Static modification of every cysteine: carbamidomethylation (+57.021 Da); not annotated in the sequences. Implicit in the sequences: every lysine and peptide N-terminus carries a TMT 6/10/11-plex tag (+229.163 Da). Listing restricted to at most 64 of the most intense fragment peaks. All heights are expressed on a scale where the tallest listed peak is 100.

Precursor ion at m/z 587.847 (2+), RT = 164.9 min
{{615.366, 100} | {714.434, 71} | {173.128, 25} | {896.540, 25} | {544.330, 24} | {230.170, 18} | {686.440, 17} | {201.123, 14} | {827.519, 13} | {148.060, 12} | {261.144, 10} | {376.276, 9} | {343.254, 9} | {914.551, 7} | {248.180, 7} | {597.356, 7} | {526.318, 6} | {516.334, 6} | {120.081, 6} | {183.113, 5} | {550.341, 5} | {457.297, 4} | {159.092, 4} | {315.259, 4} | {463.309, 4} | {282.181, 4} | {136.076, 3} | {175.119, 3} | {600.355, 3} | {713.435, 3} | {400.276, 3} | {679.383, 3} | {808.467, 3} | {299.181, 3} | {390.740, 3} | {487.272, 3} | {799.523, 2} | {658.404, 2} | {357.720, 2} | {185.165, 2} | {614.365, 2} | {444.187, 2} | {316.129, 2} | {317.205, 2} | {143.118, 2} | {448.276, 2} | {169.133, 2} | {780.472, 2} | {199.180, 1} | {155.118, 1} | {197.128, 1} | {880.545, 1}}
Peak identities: 615.366: b5, 714.434: b6, 173.128: int(IS-CO), 896.540: b8-H2O, 544.330: b4, 230.170: intact tag, 686.440: a6, 201.123: int(IS), 827.519: b7, 148.060: y1, 261.144: y2, 343.254: b1, 914.551: b8, 597.356: b5-H2O, 526.318: b4-H2O, 516.334: a4, 183.113: int(IS-H2O), 457.297: b3, 315.259: a1, 400.276: b2, 799.523: a7
Match: LGGSAVISLE - 99%
Formula: C49[13C]4H92N11[15N]O17
Calculated mass: 1173.6808 Da
Bond coverage: 9 of 9
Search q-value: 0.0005
Species: Homo sapiens
Measured neutral mass: 1173.679 Da
Peptide ends: one end was not made by the enzyme

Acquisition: The biological source of the sample is Homo sapiens. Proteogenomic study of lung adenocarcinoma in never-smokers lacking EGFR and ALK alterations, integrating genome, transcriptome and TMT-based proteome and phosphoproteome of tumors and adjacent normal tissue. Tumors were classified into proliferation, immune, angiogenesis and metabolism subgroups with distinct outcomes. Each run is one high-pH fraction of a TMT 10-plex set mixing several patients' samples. Sample conditions: material: lung tissue; clinical group: never-smoker lung adenocarcinoma without EGFR or ALK alteration; extract: tryptic peptides, high-pH reversed-phase fraction, global proteome; fraction: 22. The digest was prepared with trypsin. Run on Q Exactive, fragmented with HCD.